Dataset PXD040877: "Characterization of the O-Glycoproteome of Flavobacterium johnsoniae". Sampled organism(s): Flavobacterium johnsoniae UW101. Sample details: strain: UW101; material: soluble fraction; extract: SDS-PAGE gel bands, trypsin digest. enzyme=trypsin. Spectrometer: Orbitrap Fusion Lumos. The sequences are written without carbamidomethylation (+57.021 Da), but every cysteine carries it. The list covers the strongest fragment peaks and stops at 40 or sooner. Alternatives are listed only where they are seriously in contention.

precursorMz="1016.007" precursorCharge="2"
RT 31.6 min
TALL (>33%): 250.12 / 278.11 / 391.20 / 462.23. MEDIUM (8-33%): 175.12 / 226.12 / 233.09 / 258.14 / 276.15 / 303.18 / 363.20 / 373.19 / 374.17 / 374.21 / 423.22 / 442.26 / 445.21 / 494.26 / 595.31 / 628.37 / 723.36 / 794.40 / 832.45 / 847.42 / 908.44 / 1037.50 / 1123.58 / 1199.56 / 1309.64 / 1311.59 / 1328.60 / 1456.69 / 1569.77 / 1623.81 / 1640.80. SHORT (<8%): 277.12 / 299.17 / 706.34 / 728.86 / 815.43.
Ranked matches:
- NYLALKEYQNAQTAFEK: confident, 99%
Theoretical neutral mass: 2030.0109 Da
Explained intensity: 86%
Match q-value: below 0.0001
From protein: Tetratricopeptide TPR_2 repeat protein (Fjoh_1065, A5FL24)
Location: 79-95
Protein's organism: Flavobacterium johnsoniae
Neutral mass: 2029.999 Da
Residues the ladder does not order: N1-Y2, Y8-Q9, E16-K17
Marked peaks: {"250.12": "a(2)", "258.14": "y(2)-18", "276.15": "y(2)", "277.12": "int(FE)", "278.11": "b(2)", "363.20": "a(3)", "373.19": "b(3)-18", "374.17": "b(3)-17", "391.20": "b(3)", "423.22": "y(3)", "442.26": "int(ALKE)", "445.21": "b(4)-17", "462.23": "b(4)", "494.26": "y(4)", "595.31": "y(5)", "706.34": "y(6)-17", "723.36": "y(6)", "728.86": "y(12)^2", "794.40": "y(7)", "815.43": "b(7)-17", "832.45": "b(7)", "908.44": "y(8)", "1123.58": "b(9)", "1199.56": "y(10)", "1311.59": "y(11)-17", "1328.60": "y(11)", "1456.69": "y(12)", "1569.77": "y(13)", "1623.81": "y(14)-17", "1640.80": "y(14)"}